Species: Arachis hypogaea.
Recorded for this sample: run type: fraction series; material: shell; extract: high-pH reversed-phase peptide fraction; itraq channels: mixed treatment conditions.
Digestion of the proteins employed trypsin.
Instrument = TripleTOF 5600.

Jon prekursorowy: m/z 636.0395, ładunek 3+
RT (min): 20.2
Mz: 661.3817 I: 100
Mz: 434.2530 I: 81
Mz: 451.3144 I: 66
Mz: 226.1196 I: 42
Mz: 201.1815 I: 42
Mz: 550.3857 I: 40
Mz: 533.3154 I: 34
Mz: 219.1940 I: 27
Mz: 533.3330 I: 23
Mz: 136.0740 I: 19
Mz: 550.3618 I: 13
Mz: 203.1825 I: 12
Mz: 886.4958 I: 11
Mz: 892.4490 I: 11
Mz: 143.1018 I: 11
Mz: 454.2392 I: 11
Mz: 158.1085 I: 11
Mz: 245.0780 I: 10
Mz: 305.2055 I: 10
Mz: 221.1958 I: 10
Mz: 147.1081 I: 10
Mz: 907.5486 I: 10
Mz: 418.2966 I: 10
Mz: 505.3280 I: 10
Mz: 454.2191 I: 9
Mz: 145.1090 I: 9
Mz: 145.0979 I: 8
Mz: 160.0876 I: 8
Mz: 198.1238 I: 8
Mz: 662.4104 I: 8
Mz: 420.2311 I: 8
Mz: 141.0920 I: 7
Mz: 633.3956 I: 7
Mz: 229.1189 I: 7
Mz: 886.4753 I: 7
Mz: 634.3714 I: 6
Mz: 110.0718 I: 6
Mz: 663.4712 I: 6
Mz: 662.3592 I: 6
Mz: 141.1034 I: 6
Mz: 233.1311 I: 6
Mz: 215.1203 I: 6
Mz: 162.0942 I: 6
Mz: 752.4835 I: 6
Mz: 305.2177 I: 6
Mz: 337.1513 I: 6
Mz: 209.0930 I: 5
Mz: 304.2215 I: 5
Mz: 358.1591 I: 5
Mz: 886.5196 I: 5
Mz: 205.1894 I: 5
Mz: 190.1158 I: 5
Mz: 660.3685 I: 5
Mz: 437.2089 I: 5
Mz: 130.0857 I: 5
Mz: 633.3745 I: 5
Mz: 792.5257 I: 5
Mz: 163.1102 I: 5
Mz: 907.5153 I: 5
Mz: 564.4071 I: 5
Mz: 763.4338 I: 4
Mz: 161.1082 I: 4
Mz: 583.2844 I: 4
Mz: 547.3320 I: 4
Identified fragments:
y1: 451.3144
y2: 550.3857
y3: 663.4712
y4: 792.5257
y5: 907.5486
b1: 434.2530
b2: 533.3154
b3: 661.3817
b5: 886.4958
a2: 505.3280
a3: 633.3956
int QP-CO: 198.1238
int QP: 226.1196
int ID: 229.1189
int DE: 245.0780
int IDE: 358.1591
Best match: (itraq8)-EVQPQIDEIVK(itraq8)
Certainty: 99%
Modifications: an iTRAQ 8-plex tag on the N-terminus and an iTRAQ 8-plex tag on K11
Molecular formula: C71[13C]14H144N20[15N]2O26
Theoretical neutral mass: 1905.1033 Da
Precursor mass error: -3.4 ppm
Bonds covered: 9 of 10
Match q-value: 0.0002
Order taken from the database: P4-Q5